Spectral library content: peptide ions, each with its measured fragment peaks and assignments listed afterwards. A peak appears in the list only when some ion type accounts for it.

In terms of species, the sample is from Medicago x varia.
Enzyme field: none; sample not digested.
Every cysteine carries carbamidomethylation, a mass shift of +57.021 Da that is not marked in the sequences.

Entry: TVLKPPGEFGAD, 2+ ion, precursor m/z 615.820
(120.08 347) "imm(F)"
(129.07 111) "int. GA"
(134.04 146) "y(1)"
(173.13 999) "a(2)"
(195.11 32) "int. PP"
(201.12 347) "b(2)"
(242.19 94) "int. LK"
(244.09 57) "y(3)-H2O"
(252.14 38) "int. PPG"
(284.12 107) "int. PGE"
(381.18 249) "int. PPGE"
(431.19 41) "int. PGEF"
(528.25 84) "int. PPGEF"
(585.27 87) "int. PPGEFG"
(692.29 87) "y(7)"
(789.34 418) "y(8)"
(822.47 74) "b(8)"
(917.44 58) "y(9)"
(1030.52 115) "y(10)"
Estimated probability: 99%

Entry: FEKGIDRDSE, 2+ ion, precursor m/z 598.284
(120.08 691) "imm(F)"
(130.05 47) "y(1)-H2O"
(143.12 45) "int. GI-CO"
(148.06 85) "y(1)"
(171.11 35) "int. GI"
(186.12 32) "int. KG"
(217.08 30) "y(2)-H2O"
(235.09 29) "y(2)"
(249.12 341) "a(2)"
(277.12 42) "b(2)"
(451.72 41) "y(8)-NH3++"
(460.22 72) "y(8)++"
(489.19 42) "y(4)-NH3"
(506.22 172) "y(4)"
(621.25 134) "y(5)"
(734.33 117) "y(6)"
(773.34 31) "y(7)-H2O"
(791.35 999) "y(7)"
(901.44 32) "y(8)-H2O"
(902.42 55) "y(8)-NH3"
(919.45 367) "y(8)"
Estimated probability: 99%